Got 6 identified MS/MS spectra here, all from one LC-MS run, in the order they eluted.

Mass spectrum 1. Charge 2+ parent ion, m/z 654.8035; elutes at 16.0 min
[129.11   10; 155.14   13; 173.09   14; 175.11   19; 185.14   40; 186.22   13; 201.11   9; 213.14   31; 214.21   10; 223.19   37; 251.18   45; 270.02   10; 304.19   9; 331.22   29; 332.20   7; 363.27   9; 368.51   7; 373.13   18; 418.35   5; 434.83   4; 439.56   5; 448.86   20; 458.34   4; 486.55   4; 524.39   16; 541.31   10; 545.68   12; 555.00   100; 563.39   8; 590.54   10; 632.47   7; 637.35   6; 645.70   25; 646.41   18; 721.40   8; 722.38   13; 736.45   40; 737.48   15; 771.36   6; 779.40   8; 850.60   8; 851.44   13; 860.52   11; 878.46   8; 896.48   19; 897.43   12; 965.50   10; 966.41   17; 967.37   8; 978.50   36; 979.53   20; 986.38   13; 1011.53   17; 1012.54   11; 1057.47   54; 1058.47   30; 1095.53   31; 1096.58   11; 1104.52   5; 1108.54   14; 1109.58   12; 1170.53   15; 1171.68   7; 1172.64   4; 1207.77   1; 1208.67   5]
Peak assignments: y1 (175.11); y4 (524.39); y6 (736.45); y8 (896.48); y8^2 (448.86); y9 (1011.53); y10 (1108.54); y10^2 (555.00); y11^2 (590.54); b2 (201.11); y8-18 (878.46); a2 (173.09); prec-18^2 (645.70); y6 M+1 (737.48); y8 M+1 (897.43); y9 M+1 (1012.54); y10 M+1 (1109.58)
Interpretation: EAPDGCPDHVLR
Match confidence: 90%
Not ruled out: none in contention
Protein: Neurochondrin (NCDN, Q9UBB6); Position in protein: 93-104; Species: Homo sapiens; Precursor neutral mass: 1307.592 Da

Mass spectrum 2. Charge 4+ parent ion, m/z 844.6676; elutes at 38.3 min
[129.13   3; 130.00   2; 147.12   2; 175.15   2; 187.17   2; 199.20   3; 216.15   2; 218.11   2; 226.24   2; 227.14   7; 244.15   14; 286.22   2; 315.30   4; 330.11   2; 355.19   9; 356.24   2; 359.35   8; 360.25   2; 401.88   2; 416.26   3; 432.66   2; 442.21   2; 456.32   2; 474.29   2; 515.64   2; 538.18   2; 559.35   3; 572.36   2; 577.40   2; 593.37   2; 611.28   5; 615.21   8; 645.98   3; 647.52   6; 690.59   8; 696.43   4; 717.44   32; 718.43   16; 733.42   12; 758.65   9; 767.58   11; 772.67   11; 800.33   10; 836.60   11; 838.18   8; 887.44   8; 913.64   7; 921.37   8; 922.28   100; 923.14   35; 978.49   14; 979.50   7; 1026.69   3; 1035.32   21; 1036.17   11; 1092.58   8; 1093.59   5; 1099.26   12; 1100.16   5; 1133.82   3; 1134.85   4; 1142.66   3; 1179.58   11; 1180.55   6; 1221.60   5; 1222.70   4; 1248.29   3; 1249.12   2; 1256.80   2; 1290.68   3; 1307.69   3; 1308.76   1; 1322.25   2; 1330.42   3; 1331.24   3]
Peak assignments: y1 (147.12); y2 (244.15); y3 (315.30); y4 (416.26); y7 (717.44); y7^2 (359.35); y9 (921.37); y10 (978.49); y11 (1092.58); y12 (1179.58); y13 (1307.69); y15^2 (767.58); b4 (577.40); b6^2 (401.88); b12^2 (772.67); b15^2 (922.28); b15^3 (615.21); b17^2 (1035.32); b17^3 (690.59); b18^2 (1099.26); b18^3 (733.42); b19^2 (1142.66); b20^3 (800.33); b22^2 (1256.80); b22^3 (838.18); b23^2 (1330.42); y2-17 (227.14); y13-17 (1290.68); b4-18 (559.35); y7 M+1 (718.43); y10 M+1 (979.50); y11 M+1 (1093.59); y12 M+1 (1180.55); y13 M+1 (1308.76)
Interpretation: REYKPKPREPFDLGEPEQSNGGFPCTTAPK
Match confidence: 90%
Not ruled out: none in contention
Protein: Endophilin-A2 (SH3GL1, Q99961); Position in protein: 253-282; Species: Homo sapiens; Precursor neutral mass: 3374.641 Da

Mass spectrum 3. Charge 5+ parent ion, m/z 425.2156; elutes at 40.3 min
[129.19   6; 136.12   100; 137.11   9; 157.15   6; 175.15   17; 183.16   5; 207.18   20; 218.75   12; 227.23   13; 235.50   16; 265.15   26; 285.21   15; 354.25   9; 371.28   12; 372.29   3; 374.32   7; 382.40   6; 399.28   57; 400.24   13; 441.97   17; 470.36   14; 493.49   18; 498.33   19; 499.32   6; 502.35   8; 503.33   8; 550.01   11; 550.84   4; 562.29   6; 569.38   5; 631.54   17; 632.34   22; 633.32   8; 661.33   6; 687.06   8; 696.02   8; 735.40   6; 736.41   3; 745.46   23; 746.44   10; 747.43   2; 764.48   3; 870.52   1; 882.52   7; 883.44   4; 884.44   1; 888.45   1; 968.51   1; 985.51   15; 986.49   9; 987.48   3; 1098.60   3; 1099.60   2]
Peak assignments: y1 (175.15); y3 (374.32); y4 (503.33); y5 (632.34); y6 (745.46); y7 (882.52); y7^2 (441.97); y8 (985.51); y8^2 (493.49); y9 (1098.60); y9^2 (550.01); y10^2 (631.54); y11^2 (696.02); b3 (399.28); b4 (498.33); y1-18 (157.15); y11-18^2 (687.06); a1 (129.19); a3 (371.28); a4 (470.36); imm(Y) (136.12); b3 M+1 (400.24); b4 M+1 (499.32); y5 M+1 (633.32); y6 M+1 (746.44); y7 M+1 (883.44); y8 M+1 (986.49); y9 M+1 (1099.60)
Interpretation: RQNVAYEYLCHLEEAKR
Match confidence: 90%
Not ruled out: none in contention
Protein: Ras GTPase-activating-like protein IQGAP1 (IQGAP1, P46940); Position in protein: 36-52; Species: Homo sapiens; Precursor neutral mass: 2121.042 Da

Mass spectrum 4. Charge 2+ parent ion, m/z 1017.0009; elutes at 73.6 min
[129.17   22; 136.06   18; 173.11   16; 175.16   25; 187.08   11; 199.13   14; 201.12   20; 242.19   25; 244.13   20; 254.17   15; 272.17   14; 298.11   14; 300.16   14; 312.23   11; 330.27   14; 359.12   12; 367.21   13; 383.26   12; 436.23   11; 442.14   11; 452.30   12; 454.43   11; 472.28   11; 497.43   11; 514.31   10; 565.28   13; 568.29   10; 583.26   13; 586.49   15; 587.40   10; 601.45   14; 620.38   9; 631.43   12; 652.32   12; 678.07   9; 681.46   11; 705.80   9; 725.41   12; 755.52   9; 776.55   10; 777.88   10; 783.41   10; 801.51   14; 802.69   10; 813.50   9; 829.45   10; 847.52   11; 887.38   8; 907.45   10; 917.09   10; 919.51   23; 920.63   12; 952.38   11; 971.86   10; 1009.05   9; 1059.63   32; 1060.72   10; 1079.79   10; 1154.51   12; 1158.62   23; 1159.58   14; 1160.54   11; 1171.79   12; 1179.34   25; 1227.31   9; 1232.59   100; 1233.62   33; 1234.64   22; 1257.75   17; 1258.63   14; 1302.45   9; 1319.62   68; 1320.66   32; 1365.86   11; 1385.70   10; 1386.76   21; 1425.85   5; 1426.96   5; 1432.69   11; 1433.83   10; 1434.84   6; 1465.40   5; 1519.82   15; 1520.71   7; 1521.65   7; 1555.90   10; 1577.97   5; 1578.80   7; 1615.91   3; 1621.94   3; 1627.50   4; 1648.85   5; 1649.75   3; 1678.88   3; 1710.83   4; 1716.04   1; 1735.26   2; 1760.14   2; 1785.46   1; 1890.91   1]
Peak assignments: y1 (175.16); y5 (631.43); y8 (919.51); y10^2 (568.29); y11 (1232.59); y12 (1319.62); y13 (1432.69); y14 (1519.82); y15 (1648.85); b3 (272.17); b5 (514.31); b6 (601.45); b8 (801.51); b3-18 (254.17); b4-18 (367.21); b6-18 (583.26); b8-18 (783.41); b14-17 (1385.70); a3 (244.13); y8 M+1 (920.63); y11 M+1 (1233.62); y12 M+1 (1320.66); y13 M+1 (1433.83); y14 M+1 (1520.71); y15 M+1 (1649.75)
Interpretation: ALSIESLSPTDSSNGVNWR
Match confidence: 99%
Not ruled out: none in contention
Chemical formula: C86H137N25O32; Matched intensity: 38%; Bonds covered: 10 of 18; Protein: StAR-related lipid transfer protein 13 (STARD13, Q9Y3M8); Position in protein: 409-427; Species: Homo sapiens; Precursor neutral mass: 2031.987 Da; Order taken from the database: A1-S3, T10-D11, S12-N14, G15-W18

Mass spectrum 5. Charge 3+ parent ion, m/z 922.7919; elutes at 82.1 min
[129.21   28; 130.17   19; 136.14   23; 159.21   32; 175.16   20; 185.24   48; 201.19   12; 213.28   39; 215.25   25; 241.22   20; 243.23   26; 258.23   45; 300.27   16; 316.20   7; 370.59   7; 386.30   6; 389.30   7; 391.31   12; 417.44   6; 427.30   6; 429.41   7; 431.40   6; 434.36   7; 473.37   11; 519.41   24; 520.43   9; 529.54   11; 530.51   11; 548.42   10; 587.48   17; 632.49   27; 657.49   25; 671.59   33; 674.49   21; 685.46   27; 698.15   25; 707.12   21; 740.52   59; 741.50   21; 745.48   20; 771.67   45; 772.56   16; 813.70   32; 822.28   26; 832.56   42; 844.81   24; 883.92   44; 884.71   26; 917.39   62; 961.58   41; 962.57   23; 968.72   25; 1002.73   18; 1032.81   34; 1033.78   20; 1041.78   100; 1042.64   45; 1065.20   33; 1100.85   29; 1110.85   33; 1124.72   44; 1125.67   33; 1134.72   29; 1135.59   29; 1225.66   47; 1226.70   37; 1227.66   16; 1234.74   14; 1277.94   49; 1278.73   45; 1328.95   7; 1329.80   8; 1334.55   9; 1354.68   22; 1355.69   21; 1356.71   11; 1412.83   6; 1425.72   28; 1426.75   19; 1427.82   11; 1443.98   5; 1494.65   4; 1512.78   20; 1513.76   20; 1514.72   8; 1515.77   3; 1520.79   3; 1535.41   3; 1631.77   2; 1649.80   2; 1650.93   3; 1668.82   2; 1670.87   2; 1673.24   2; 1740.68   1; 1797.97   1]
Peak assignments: y1 (175.16); y3 (391.31); y4 (519.41); y5 (632.49); y6 (745.48); y7 (832.56); y8 (961.58); y10 (1225.66); y11 (1354.68); y12 (1425.72); y13 (1512.78); y14 (1649.80); y18^2 (1041.78); y19^3 (740.52); y22^2 (1277.94); y23^2 (1334.55); b2 (213.28); b3 (300.27); b5 (548.42); b6 (685.46); b12^2 (671.59); b13 (1412.83); b13^2 (707.12); b14^2 (771.67); b15^2 (822.28); b4-18 (429.41); b13-18^2 (698.15); b18-18^2 (1002.73); a2 (185.24); a6 (657.49); y9 or b20^2 (1124.72); imm(Y) (136.14); y8 M+1 (962.57); y10 M+1 (1226.70); y11 M+1 (1355.69); y12 M+1 (1426.75); y13 M+1 (1513.76); y14 M+1 (1650.93)
Interpretation: VLSFTHPTSFHSAETYESLLQCLR
Match confidence: 90%
Not ruled out: none in contention
Protein: Sister chromatid cohesion protein PDS5 homolog A (PDS5A, Q29RF7); Position in protein: 665-688; Species: Homo sapiens; Precursor neutral mass: 2765.354 Da

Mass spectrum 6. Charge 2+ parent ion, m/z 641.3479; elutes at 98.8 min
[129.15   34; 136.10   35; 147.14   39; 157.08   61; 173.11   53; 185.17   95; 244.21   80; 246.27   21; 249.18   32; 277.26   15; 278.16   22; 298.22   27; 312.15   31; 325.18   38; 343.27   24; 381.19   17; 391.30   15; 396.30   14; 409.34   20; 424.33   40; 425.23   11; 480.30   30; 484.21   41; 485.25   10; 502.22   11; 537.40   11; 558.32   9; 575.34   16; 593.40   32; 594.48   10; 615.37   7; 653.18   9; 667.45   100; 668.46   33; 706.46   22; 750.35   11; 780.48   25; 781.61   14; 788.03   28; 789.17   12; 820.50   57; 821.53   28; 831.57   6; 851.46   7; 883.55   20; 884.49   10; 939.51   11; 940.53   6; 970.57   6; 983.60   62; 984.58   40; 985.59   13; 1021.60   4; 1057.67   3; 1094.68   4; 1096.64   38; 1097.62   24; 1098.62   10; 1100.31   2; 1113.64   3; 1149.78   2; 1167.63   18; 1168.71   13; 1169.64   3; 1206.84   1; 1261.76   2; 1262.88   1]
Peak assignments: y1 (147.14); y2 (244.21); y3 (343.27); y6 (667.45); y7 (780.48); y8 (883.55); y9 (970.57); y10 (1057.67); b3 (312.15); b5 (502.22); b6 (615.37); b9 (939.51); y1-18 (129.15); y3-18 (325.18); b4-18 (381.19); b5-18 (484.21); b10-17 (1021.60); y6 M+1 (668.46); y7 M+1 (781.61); y8 M+1 (884.49); b9 M+1 (940.53)
Interpretation: [-17.0265]-QLSSCLPNIVPK
Match confidence: 90%
Not ruled out: none in contention
Protein: Stalled ribosome sensor GCN1 (GCN1, Q92616); Position in protein: 1531-1542; Species: Homo sapiens; Precursor neutral mass: 1280.681 Da

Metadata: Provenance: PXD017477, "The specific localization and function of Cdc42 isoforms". The analysed material came from Homo sapiens. Experimental condition: strain: HEK; material: cell lysate; extract: GFP-Trap immunoprecipitation, on-bead trypsin/LysC digest; time: 2 days after transfection. Protein digestion was performed with trypsin. Which instrument and fragmentation? Orbitrap Fusion and HCD. MS2 resolution: low (0.5 m/z tolerance).